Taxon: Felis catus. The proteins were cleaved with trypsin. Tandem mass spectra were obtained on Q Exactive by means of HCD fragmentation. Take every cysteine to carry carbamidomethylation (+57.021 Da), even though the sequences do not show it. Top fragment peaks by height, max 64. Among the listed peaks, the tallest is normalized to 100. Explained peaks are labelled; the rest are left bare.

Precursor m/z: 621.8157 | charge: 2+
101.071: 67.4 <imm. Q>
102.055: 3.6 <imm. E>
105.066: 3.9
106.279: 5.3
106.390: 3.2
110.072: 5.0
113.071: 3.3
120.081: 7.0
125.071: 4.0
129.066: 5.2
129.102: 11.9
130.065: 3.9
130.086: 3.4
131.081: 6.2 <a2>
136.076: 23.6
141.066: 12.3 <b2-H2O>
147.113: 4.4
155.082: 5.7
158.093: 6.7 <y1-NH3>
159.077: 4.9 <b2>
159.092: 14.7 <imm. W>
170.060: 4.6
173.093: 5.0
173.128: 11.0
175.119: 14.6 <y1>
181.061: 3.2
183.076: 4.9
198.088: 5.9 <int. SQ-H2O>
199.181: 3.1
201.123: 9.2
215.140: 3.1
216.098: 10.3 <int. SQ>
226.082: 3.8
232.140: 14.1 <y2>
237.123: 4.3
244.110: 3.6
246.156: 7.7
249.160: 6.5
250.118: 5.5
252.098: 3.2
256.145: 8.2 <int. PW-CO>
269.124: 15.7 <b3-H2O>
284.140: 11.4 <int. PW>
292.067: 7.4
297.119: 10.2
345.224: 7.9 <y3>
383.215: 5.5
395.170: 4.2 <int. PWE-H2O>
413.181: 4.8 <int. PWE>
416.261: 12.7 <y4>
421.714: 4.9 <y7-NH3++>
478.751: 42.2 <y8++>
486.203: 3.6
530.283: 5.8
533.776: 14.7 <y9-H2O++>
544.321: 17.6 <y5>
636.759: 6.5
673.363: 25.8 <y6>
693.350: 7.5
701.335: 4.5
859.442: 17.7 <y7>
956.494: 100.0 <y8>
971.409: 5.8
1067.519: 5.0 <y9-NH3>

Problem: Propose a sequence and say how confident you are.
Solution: {"ASQPWEQALGR": 0.99}

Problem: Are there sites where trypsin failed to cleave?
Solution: No missed cleavages.

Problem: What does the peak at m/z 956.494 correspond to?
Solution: Ion y8 is the peak at m/z 956.494: the last 8 residues (PWEQALGR), charge 1+.

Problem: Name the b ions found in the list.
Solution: b2.